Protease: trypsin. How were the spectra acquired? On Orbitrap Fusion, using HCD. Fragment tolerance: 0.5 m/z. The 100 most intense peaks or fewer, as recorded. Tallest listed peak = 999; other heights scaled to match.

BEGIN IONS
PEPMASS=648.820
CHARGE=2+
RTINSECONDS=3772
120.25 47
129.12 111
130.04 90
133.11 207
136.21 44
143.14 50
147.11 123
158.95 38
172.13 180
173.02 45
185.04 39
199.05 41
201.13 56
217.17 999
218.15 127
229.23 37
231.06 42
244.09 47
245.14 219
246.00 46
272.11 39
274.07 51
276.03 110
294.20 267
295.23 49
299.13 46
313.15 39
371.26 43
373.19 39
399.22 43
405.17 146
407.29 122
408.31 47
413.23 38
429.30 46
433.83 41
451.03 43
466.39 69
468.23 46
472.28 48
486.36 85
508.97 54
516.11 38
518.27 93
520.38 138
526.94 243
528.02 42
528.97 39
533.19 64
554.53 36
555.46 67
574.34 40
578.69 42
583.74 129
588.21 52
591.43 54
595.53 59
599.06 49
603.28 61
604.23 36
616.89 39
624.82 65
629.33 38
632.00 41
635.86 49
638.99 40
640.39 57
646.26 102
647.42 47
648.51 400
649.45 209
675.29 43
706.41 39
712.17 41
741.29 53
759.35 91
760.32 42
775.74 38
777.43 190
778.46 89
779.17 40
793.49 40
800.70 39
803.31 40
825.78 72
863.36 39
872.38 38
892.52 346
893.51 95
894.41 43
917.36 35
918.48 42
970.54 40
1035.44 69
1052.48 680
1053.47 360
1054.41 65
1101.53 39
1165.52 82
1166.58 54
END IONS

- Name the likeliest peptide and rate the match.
  MLC[Carbamidomethyl]DEGALIFK
Confidence: 0.99
Competing matches: none found

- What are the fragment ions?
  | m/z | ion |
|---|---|
| 120.25 | immonium F |
| 129.12 | y1-H2O |
| 147.11 | y1 |
| 217.17 | a2 |
| 245.14 | b2 |
| 294.20 | y2 |
| 405.17 | b3 |
| 407.29 | y3 |
| 408.31 | y3 isotope |
| 520.38 | y4 |
| 526.94 | y9++ |
| 591.43 | y5 |
| 706.41 | b6 |
| 759.35 | b7-H2O |
| 760.32 | b7-H2O isotope |
| 777.43 | y7 |
| 778.46 | y7 isotope |
| 872.38 | b8-H2O |
| 892.52 | y8 |
| 893.51 | y8 isotope |
| 1052.48 | y9 |
| 1053.47 | y9 isotope |
| 1165.52 | y10 |
| 1166.58 | y10 isotope |

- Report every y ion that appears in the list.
  y1, y2, y3, y4, y5, y7, y8, y9 and y10.

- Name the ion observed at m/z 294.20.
  m/z 294.20 is identified as y2, representing the last 2 residues (FK), charge 1+.

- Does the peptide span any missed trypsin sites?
  No site was missed.